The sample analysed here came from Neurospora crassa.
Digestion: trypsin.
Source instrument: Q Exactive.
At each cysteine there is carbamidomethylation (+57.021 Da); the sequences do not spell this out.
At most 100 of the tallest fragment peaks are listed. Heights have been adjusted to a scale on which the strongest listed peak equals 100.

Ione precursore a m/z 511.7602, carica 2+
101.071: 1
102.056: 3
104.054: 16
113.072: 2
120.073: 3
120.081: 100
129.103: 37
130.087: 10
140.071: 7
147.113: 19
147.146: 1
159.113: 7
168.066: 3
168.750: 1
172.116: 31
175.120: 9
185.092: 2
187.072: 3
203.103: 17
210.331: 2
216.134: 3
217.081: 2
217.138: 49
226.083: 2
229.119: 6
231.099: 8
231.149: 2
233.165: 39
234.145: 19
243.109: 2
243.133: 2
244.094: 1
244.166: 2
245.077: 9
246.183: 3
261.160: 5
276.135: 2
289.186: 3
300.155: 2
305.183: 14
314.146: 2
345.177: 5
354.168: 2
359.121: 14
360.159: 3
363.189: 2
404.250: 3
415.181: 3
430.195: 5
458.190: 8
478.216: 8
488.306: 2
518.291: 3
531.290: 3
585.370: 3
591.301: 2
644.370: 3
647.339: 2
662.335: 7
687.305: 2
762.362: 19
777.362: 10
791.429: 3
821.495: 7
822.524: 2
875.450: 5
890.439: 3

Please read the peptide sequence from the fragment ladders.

Neutral mass 1021.506 Da (precursor m/z 511.7602, 2+).

y ladder, starting at 19.018 for water plus a proton, read from the C-terminus:
y1 147.113: +128.095 = K
y2 234.145: +87.032 = S
y3 305.183: +71.038 = A
y4 404.250: +99.067 = V
y5 518.291: +114.041 = N
y6 647.339: +129.048 = E
y7 762.362: +115.023 = D
y8 875.450: +113.088 = L/I
What remains between the final y ion and the whole peptide (MH+)? 147.06 = F

The match is the peptide FLDENVASK. Its calculated mass is 1021.508 Da. The ladders do not distinguish L from I.

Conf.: confident, 99%
Peaks accounted for:
102.056	immonium E
120.081	immonium F
129.103	y(1)-H2O
130.087	y(1)-NH3
147.113	y(1)
216.134	y(2)-H2O
217.081	internal-DE-CO
226.083	internal-EN-H2O
229.119	internal-LD
233.165	a(2)
234.145	y(2)
244.094	internal-EN
245.077	internal-DE
261.160	b(2)
305.183	y(3)
359.121	internal-DEN
404.250	y(4)
458.190	internal-DENV
518.291	y(5)
647.339	y(6)
762.362	y(7)
875.450	y(8)